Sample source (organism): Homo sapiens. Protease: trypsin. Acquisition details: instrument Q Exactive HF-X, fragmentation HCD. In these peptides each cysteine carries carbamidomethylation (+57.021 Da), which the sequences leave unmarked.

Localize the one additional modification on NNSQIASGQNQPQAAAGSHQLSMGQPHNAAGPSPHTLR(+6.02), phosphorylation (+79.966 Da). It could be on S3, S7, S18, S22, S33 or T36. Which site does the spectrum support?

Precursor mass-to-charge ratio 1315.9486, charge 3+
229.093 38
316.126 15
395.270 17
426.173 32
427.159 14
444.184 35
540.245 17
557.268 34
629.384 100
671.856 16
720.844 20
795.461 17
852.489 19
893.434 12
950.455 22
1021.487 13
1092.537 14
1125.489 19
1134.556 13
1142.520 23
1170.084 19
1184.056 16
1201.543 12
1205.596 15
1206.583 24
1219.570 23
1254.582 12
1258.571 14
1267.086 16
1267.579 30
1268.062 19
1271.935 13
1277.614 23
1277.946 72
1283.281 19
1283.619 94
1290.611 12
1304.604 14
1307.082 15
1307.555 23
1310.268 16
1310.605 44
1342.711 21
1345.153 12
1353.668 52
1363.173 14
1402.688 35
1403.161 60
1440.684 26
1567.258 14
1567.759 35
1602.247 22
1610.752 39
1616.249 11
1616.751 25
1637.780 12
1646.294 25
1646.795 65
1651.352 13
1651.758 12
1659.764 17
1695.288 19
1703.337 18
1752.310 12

Site = S33; peptide = NNSQIASGQNQPQAAAGSHQLSMGQPHNAAGPS(+79.97)PHTLR(+6.02). Ion(s) y3 at 395.270 and y5 at 629.384: match for S33, no match for T36. A fit to y8 at 950.455, y11 at 1206.583 and y13 at 1440.684 is obtained with S33 and not with S22. The ions y8 at 950.455, y11 at 1206.583 and y13 at 1440.684 fit S33 and not S18.

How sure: confident
Matched peaks: 229.093 = b2 | 316.126 = b3 | 395.270 = y3 | 426.173 = b4-H2O | 427.159 = b4-NH3 | 444.184 = b4 | 540.245 = b5-NH3 | 557.268 = b5 | 629.384 = y5 | 671.856 = y13-H3PO4++ | 720.844 = y13++ | 795.461 = y7-H3PO4 | 852.489 = y8-H3PO4 | 893.434 = y7 | 950.455 = y8 | 1021.487 = y9 | 1092.537 = y10 | 1125.489 = b11-NH3 | 1134.556 = y22-H3PO4++ | 1142.520 = b11 | 1170.084 = y23-H3PO4++ | 1205.596 = y24-H3PO4++ | 1206.583 = y11 | 1254.582 = y24++ | 1283.281 = prec-H3PO4+++ | 1310.268 = prec-NH3+++ | 1310.605 = prec-NH3+++ 13C | 1342.711 = y13-H3PO4 | 1353.668 = y27-H3PO4++ | 1440.684 = y13 | 1567.258 = y31-H3PO4++ | 1567.759 = y31-H3PO4++ 13C | 1616.249 = y31++ | 1616.751 = y31++ 13C | 1637.780 = b17 | 1646.294 = y33-H3PO4++ | 1646.795 = y33-H3PO4++ 13C | 1659.764 = y32++ | 1695.288 = y33++